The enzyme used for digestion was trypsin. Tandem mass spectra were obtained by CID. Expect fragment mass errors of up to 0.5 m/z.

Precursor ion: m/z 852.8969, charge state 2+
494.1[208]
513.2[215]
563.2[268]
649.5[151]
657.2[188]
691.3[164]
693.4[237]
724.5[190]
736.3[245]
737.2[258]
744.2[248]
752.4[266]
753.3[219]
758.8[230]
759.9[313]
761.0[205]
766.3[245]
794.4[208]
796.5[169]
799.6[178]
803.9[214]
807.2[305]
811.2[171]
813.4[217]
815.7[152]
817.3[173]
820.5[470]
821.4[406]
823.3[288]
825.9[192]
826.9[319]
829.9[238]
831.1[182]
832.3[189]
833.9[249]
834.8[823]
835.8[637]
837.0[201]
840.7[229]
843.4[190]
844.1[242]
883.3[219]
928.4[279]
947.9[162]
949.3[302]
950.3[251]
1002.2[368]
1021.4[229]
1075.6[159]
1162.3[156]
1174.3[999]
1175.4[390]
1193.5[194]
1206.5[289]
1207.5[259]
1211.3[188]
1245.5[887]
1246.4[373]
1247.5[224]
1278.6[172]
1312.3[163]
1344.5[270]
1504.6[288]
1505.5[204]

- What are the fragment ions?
  494.1  y4
513.2  b6-H2O
657.2  y5
744.2  y6
832.3  b9
1002.2  y8
1174.3  y10
1175.4  y10 M+1
1211.3  b12
1245.5  y11
1246.4  y11 M+1
1312.3  b13
1344.5  y12
1504.6  y14
1505.5  y14 M+1

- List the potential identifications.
  TVGCVAGDEESYTVFK (prob. 0.99)

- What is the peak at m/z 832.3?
  That peak, m/z 832.3, is b9: the first 9 residues (TVGCVAGDE), charge 1+.